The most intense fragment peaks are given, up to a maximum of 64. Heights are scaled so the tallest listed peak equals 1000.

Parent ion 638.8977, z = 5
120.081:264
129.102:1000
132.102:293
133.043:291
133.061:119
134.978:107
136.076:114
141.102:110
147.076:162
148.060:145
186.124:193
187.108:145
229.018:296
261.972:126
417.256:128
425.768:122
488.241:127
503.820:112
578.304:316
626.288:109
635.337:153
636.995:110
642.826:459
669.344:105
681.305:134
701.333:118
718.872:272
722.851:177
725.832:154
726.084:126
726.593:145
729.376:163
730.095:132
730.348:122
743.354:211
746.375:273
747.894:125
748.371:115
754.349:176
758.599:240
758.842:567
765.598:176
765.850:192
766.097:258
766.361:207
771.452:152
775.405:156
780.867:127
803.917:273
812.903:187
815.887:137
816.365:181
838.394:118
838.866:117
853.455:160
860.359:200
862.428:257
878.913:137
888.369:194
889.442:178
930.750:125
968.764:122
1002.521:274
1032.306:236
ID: KNNVVGRLC[+57.0215]NEC[+57.0215]ADGSFHLSTRNPDGC[+57.0215]L (60%) / another sequence or form (40%)
Neutral mass: 3189.452 Da
Fragment assignments: y1+ = 132.102; y14++ = 780.867; y15++ = 838.394; b10++ = 578.304; b11++ = 642.826; b12++ = 722.851; b14++ = 815.887; y11-H2O++ = 626.288; y13-H2O++ = 743.354; b16-H2O++ = 878.913; immonium F = 120.081; immonium C(cam) = 133.043

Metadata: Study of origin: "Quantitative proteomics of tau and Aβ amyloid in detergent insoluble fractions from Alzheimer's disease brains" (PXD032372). The sample was obtained from Homo sapiens. Proteins were cut into peptides with Lys-N. Setup: Orbitrap Eclipse, HCD.